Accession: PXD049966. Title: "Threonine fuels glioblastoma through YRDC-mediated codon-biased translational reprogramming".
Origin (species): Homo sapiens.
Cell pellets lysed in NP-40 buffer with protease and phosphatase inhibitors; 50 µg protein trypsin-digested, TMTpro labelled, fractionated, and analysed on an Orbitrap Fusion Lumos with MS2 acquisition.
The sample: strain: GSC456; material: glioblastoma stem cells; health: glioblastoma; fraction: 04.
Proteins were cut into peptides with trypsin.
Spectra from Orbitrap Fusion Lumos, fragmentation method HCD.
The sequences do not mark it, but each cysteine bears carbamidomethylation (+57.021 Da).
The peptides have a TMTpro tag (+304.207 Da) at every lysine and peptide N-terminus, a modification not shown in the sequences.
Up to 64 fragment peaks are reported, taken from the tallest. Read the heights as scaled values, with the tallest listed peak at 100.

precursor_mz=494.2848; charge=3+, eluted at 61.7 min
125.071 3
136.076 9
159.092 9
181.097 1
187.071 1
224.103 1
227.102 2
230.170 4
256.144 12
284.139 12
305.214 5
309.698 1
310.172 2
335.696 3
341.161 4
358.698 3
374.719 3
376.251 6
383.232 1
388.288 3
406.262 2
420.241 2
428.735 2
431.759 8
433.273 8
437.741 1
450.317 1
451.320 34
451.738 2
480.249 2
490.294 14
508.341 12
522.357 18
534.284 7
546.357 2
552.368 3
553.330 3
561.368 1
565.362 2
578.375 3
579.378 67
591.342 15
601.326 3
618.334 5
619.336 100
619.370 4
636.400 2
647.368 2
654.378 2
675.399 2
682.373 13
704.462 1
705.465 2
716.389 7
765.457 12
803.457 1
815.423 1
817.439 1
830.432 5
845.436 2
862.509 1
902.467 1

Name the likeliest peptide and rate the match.
AGGEPWGAK
Certainty: 99%
Alternatives: -

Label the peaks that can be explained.
159.092 (immonium W) | 187.071 (int. GE) | 227.102 (int. EP) | 256.144 (int. PW-CO) | 284.139 (int. PW) | 305.214 (whole tag) | 341.161 (int. PWG) | 374.719 (y4-NH3++) | 376.251 (b1+) | 383.232 (y4++) | 431.759 (y5++) | 433.273 (b2+) | 451.320 (y1+) | 490.294 (b3+) | 522.357 (y2+) | 561.368 (y3-H2O+) | 579.378 (y3+) | 591.342 (a4+) | 601.326 (b4-H2O+) | 619.336 (b4+) | 716.389 (b5+) | 765.457 (y4+) | 862.509 (y5+) | 902.467 (b6+)